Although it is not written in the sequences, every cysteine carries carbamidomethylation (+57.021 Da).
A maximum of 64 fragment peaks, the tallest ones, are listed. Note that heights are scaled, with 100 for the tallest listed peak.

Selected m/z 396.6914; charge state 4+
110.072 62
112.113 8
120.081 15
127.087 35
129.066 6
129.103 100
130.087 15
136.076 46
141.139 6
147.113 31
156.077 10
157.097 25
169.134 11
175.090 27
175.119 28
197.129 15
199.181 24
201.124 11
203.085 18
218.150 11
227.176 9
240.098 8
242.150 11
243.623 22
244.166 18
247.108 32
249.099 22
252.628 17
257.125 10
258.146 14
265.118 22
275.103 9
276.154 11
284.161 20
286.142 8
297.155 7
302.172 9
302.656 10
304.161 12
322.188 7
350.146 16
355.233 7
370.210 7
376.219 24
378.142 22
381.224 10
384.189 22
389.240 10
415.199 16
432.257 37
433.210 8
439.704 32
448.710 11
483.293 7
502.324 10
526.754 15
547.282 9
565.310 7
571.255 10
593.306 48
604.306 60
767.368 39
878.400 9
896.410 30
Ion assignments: {"y_1": 175.119, "y_2": 304.161, "y_3": 432.257, "y_4": 547.282, "y_5": 604.306, "y_5++": 302.656, "y_6": 767.368, "y_6++": 384.189, "y_7": 896.410, "y_7++": 448.710, "y_9++": 526.754, "b_2": 203.085, "y_7-H2O": 878.400, "y_7-H2O++": 439.704, "b_6-H2O": 571.255, "a_2": 175.090, "GVE internal": 286.142, "imm Y": 136.076}
Top candidate: AMDTLGVEYGDKER, confident, 99%
Molecular formula: C66H106N18O25S | Error: +4.3 ppm | Intensity explained: 34% | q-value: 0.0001 | Measured neutral mass: 1582.736 Da | Residues whose order the peaks leave open: A1-M2, D3-L5, G6-V7

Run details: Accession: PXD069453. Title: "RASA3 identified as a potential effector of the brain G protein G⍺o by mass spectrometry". This sample is of Mus musculus origin. The study asks whether activated Gαo directly binds effector proteins in the brain. Gαo complexes were immunopurified from mouse brain lysates pretreated with GDP or GTPγS, with control IgG immunoprecipitations as negative controls, in triplicate, and analysed by LC-MS/MS to find proteins enriched with active Gαo. Sample conditions: material: whole brain lysate immunoprecipitate; treatment: anti-Gαo IP, GDP; dose: 100 µM nucleotide; extract: gel plug in-gel tryptic digest. Digested with trypsin. Mass spectrometer: Q Exactive Plus. Fragmentation method: HCD.